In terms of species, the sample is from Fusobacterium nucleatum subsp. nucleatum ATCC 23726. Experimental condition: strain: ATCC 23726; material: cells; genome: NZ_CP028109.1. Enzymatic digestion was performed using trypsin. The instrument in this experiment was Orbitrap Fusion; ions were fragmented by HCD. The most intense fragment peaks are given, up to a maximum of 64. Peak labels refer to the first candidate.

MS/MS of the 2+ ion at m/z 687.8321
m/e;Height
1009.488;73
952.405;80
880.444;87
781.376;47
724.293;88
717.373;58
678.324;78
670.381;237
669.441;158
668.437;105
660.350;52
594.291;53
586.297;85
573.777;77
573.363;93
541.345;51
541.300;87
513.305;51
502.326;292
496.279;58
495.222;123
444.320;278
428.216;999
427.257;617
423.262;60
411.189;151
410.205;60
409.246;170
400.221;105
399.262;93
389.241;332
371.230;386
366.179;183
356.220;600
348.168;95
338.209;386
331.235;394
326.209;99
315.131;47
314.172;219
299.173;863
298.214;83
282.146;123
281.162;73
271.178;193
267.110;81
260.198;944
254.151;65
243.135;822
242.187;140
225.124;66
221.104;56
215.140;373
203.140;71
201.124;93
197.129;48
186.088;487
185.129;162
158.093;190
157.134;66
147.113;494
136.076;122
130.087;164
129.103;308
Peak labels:
ion	m/z
y1 +K	147.113
y2 +L	260.198
y3 +Y	423.262
y6 +NED	781.376
y7 +V	880.444
y8 +E	1009.488
y9^2+ +H	573.777
b3 +DIH	366.179
b4 +E	495.222
b5 +V	594.291
b8 +NED	952.405
y1-H2O	129.103
y1-NH3	130.087
y2-H2O	242.187
b3-H2O	348.168
a2	201.124
Imm-Y	136.076
Proposed peptides:
* DIHEVNEDYLK: 99%
Modifications: none
Calculated mass: 1373.6463 Da
Mass error: +2.4 ppm
Explained intensity: 23%
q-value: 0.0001
From protein: dTMP kinase (tmk, D5RBS9)
Species: Fusobacterium nucleatum
Residues the ladder does not order: D1-I2, N6-D8